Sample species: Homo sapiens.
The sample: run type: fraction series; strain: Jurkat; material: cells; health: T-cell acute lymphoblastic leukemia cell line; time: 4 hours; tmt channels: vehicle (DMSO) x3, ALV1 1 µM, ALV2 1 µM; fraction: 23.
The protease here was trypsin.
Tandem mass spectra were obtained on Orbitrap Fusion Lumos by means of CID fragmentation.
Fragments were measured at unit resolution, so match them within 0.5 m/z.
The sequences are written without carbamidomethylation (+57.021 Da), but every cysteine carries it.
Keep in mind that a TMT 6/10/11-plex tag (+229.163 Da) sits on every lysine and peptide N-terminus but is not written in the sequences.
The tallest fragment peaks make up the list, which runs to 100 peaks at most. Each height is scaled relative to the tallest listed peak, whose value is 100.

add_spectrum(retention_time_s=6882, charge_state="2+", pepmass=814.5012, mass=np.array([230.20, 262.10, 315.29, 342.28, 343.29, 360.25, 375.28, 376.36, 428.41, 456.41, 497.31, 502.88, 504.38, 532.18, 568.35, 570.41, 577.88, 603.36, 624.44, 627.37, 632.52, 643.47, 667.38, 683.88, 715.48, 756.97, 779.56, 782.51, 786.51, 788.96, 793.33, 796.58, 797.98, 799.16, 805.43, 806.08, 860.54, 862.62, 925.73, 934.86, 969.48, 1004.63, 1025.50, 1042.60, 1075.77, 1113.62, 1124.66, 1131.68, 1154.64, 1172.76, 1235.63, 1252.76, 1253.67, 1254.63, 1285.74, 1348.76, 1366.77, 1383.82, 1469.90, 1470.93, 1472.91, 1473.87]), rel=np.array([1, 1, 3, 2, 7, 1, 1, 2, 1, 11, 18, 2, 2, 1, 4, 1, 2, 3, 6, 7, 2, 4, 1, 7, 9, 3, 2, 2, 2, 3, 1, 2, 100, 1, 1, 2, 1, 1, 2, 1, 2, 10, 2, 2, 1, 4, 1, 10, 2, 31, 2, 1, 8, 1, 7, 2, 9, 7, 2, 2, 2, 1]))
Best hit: ILPAPQFGAQK, high, 99%
Calculated monoisotopic mass: 1626.9863 Da; Mass error: +0.9 ppm; Backbone bonds with an ion: 6 of 10; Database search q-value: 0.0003; Neutral mass: 1626.988 Da; Order not fixed by the main ion series: P3-A4, P5-Q6, F7-A9
Matched peaks:
| m/z | ion |
|---|---|
| 315.29 | a1 |
| 343.29 | b1 |
| 376.36 | y1 |
| 456.41 | b2 |
| 504.38 | y2 |
| 624.44 | b4 |
| 643.47 | y10 2+ |
| 779.56 | y5 |
| 1004.63 | y7 |
| 1172.76 | y9 |
| 1252.76 | b10 |
| 1285.74 | y10 |